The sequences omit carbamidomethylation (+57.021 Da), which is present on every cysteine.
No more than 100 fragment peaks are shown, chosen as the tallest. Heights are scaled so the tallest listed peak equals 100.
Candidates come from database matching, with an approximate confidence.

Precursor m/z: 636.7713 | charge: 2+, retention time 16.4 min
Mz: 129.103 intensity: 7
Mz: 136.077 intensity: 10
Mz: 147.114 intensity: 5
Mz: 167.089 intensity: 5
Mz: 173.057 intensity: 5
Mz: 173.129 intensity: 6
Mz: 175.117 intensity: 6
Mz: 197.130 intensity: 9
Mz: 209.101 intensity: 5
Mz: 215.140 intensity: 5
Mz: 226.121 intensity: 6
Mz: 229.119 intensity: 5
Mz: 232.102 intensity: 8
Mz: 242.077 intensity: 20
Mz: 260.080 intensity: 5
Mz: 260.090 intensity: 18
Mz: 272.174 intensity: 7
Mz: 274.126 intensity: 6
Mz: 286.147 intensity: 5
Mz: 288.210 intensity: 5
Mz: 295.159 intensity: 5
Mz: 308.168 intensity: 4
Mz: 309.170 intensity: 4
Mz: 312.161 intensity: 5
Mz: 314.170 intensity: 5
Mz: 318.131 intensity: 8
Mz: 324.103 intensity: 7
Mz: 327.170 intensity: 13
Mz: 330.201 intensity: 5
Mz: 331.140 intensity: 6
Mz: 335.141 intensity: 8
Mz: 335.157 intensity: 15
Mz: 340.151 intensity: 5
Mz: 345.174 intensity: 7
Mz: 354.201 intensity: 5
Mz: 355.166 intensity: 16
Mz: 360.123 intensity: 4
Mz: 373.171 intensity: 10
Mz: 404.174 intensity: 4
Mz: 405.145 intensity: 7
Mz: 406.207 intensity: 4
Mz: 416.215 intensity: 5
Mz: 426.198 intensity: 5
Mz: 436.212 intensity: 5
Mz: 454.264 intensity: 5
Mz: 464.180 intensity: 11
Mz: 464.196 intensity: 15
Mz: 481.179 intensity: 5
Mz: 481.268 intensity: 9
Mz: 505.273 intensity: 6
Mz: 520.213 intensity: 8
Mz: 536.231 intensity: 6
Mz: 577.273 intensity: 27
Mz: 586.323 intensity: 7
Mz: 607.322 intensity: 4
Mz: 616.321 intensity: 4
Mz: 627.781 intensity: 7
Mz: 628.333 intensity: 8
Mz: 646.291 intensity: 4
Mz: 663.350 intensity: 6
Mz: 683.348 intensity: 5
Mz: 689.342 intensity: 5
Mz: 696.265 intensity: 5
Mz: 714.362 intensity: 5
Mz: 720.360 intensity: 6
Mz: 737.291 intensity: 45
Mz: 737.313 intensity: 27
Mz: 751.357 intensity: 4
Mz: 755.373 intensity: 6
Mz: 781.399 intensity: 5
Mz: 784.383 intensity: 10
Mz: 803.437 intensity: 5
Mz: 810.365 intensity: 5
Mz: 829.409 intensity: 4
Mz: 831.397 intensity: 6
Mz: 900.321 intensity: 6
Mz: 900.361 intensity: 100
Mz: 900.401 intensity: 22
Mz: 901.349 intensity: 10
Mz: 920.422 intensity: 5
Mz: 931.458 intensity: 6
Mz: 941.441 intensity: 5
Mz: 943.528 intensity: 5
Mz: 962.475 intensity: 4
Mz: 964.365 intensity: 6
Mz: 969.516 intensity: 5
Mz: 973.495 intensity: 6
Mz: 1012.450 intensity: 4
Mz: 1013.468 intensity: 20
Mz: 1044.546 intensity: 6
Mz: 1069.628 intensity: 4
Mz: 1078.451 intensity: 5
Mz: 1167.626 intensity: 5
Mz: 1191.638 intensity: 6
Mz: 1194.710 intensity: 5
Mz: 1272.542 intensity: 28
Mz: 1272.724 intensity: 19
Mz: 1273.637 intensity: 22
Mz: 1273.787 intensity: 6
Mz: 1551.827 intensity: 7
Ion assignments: imm Y 136.077 | b2 173.057 | y1 175.117 | b3-H2O 242.077 | b3 260.090 | a4 345.174 | b4-H2O 355.166 | b4 373.171 | y3 464.196 | b5 536.231 | y4 577.273 | b6 696.265 | y5 737.313 | y6 900.361 | y7 1013.468 | parent 1272.542
Leading candidate: DGSIYCIECR, secure, 99%
Mods: only the fixed ones | Elemental formula: C51H81N15O19S2 | Bond coverage: 7 of 9 | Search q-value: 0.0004 | Precursor neutral mass: 1271.528 Da

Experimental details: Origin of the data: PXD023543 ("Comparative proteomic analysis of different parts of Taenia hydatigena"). The biological material was derived from Taenia hydatigena. The study compares the proteomes of two parts of the larval cyst (Cysticercus tenuicollis) of the canine tapeworm Taenia hydatigena: the scolex (CS) and the cyst without the scolex (CWS). The cysts were collected from the mesentery of slaughtered sheep and profiled by label-free LC-MS/MS, with selected proteins validated by Western blotting. Digestion of the proteins employed trypsin. The measurements were made on TripleTOF 5600.